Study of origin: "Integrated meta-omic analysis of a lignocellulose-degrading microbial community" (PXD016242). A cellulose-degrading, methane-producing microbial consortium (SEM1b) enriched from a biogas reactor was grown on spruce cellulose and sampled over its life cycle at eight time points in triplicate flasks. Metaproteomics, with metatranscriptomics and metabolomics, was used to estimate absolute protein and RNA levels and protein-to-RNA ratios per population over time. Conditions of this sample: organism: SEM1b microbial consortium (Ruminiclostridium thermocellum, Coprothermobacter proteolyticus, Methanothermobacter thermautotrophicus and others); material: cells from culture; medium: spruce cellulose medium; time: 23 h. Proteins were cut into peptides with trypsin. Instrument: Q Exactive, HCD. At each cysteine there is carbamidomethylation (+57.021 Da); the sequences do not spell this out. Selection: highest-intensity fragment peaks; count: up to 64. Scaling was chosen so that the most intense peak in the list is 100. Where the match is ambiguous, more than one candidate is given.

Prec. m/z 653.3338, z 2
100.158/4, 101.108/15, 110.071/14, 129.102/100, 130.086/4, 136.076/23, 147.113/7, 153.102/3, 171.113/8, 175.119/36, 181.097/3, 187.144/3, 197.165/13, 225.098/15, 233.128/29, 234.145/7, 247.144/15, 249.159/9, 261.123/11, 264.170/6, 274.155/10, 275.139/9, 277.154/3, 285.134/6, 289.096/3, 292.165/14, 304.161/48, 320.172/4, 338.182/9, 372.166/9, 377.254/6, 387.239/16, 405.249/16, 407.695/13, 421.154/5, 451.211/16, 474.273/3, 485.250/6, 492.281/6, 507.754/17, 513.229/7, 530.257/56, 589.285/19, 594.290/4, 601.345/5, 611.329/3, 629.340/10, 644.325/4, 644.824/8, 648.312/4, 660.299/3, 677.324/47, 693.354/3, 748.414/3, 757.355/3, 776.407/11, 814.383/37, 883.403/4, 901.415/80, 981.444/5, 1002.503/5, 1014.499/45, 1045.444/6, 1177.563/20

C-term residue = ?
The residue is arginine (R).

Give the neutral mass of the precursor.
Computed: 1304.653 Da. Method: (m/z − 1.00728) × 2.

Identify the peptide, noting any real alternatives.
* KYISHFPEER, very strong

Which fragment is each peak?
101.108 a1; 110.071 imm(H); 136.076 imm(Y); 175.119 y1; 225.098 int SH; 249.159 int YI-CO; 264.170 a2; 274.155 b2-H2O; 275.139 b2-NH3; 277.154 int YI; 285.134 int HF; 292.165 b2; 304.161 y2; 320.172 int ISH-H2O; 338.182 int ISH; 372.166 int SHF; 377.254 a3; 387.239 b3-H2O; 405.249 b3; 407.695 y6^2+; 451.211 y7^2+; 474.273 b4-H2O; 485.250 int ISHF; 492.281 b4; 507.754 y8^2+; 513.229 y4-NH3; 530.257 y4; 589.285 y9^2+; 601.345 a5; 611.329 b5-H2O; 629.340 b5; 644.325 precursor-H2O^2+; 644.824 precursor-NH3^2+; 660.299 y5-NH3; 677.324 y5; 748.414 a6; 776.407 b6; 814.383 y6; 883.403 y7-H2O; 901.415 y7; 1002.503 b8; 1014.499 y8; 1177.563 y9

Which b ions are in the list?
b2, b3, b4, b5, b6 and b8.

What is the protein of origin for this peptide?
Phosphoenolpyruvate carboxykinase [GTP] (pckG, A3DJE3, Acetivibrio thermocellus), residues 197 to 206 (shared; other genes: 1).

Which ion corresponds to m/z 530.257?
m/z 530.257 is labelled y4, which refers to the last 4 residues (PEER), charge 1+.